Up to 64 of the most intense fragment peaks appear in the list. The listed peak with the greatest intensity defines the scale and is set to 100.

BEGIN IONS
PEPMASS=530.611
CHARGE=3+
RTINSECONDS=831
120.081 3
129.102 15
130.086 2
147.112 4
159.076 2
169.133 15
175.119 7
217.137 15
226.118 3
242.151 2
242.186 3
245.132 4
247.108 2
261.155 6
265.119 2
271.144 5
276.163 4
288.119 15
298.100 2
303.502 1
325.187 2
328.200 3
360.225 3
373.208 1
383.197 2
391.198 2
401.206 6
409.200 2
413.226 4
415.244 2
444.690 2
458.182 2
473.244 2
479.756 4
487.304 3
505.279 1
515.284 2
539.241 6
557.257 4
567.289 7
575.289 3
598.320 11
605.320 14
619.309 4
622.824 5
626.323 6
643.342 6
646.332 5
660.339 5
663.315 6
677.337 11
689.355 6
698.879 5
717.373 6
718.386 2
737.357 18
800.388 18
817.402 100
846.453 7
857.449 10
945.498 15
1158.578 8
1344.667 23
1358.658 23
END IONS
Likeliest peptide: LMTGELKPDSGTVNK
Estimated probability: 0.99
PTMs: none
Chemical formula: C67H116N18O24S
Bonds covered: 8 of 14
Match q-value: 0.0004
From protein: Elongation factor EF-3 (CHLRE_14g615950v5, A0A2K3CXL2)
Species: Chlamydomonas reinhardtii
Order not fixed by the main ion series: L1-M2, G4-L6, P8-D9, S10-T12
Explained peaks: 129.10 is y1-H2O | 130.09 is y1-NH3 | 147.11 is y1 | 217.14 is a2 | 245.13 is b2 | 261.16 is y2 | 288.12 is int TGE | 360.23 is y3 | 409.20 is y8²⁺ | 473.24 is y9²⁺ | 557.26 is int PDSGTV | 605.32 is y6 | 622.82 is y12²⁺ | 800.39 is y8-NH3 | 817.40 is y8 | 945.50 is y9

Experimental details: The sample was prepared from Chlamydomonas reinhardtii. Recorded for this sample: material: cells, membrane-enriched pellet; treatment: UV-B; time: 16 h; medium: High Salt Medium. Protease for the digest: trypsin. Instrument of acquisition: Q Exactive HF.